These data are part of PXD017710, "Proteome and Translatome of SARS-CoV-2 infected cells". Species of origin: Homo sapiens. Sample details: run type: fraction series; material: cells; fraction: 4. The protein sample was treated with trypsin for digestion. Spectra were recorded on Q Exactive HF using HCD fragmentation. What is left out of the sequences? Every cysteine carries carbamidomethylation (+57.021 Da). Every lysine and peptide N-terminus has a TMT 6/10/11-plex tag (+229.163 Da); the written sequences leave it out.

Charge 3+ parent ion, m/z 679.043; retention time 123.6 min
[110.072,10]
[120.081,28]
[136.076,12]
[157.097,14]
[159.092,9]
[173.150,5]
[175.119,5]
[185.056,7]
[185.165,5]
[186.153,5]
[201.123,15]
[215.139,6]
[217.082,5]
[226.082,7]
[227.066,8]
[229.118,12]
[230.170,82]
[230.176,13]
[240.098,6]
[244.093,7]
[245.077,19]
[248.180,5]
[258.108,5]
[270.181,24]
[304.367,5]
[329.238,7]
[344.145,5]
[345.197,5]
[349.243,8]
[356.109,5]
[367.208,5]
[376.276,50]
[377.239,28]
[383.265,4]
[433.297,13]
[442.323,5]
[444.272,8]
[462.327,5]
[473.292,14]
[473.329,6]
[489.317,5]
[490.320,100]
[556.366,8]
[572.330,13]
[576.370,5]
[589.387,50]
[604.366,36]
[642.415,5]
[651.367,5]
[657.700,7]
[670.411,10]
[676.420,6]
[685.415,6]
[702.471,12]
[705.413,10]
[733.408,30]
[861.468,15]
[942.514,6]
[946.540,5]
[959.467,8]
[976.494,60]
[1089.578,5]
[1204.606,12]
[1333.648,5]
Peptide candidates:
1. FLNEQDLDELVNK (0.99)
Modifications: only the fixed ones
Formula: C85[13C]8H149N19[15N]2O29
Calculated monoisotopic mass: 2034.1039 Da
Backbone bonds with an ion: 11 of 12
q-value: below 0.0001
From protein: Zinc fingers and homeoboxes protein 1 (ZHX1, Q9UKY1)
Protein positions: 794-806
Order taken from the database: V11-N12
Fragment assignments: 490.320 [b2] | 230.170 [intact tag] | 976.494 [b6] | 589.387 [y3] | 376.276 [y1] | 604.366 [b3] | 733.408 [b4] | 377.239 [b1] | 120.081 [immonium F] | 245.077 [int DE] | 201.123 [int DL-CO] | 861.468 [b5] | 473.292 [y2-NH3] | 1204.606 [b8] | 229.118 [int DL] | 702.471 [y4] | 705.413 [a4] | 959.467 [b6-NH3] | 349.243 [a1] | 227.066 [int DE-H2O] | 226.082 [int NE-H2O] | 244.093 [int NE] | 240.098 [int EQ-H2O] | 217.082 [int DE-CO] | 1333.648 [b9] | 1089.578 [b7] | 462.327 [a2] | 344.145 [int DLD] | 576.370 [a3] | 946.540 [y6] | 258.108 [int EQ]